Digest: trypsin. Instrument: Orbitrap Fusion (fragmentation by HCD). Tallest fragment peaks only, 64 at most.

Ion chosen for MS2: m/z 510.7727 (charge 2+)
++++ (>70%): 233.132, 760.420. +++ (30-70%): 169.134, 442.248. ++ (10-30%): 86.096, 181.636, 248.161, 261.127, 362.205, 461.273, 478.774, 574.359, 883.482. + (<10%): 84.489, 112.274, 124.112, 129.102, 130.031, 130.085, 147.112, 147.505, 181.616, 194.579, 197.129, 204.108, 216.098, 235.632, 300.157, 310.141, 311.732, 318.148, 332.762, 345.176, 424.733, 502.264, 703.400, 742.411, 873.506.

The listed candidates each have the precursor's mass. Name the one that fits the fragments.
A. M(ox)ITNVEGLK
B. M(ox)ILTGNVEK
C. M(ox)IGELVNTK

(C)

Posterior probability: 0.99
Assigned peaks:
imm. L/I 86.096
y1-H2O 129.102
y1-NH3 130.085
y1 147.112
b2-CH4SO 197.129
int. NT 216.098
a2 233.132
y2 248.161
b2 261.127
int. IGE 300.157
b3 318.148
y3-NH3 345.176
y3 362.205
y4 461.273
p-CH4SO++ 478.774
p-NH3++ 502.264
y5 574.359
y6 703.400
y7-H2O 742.411
y7 760.420
y8 873.506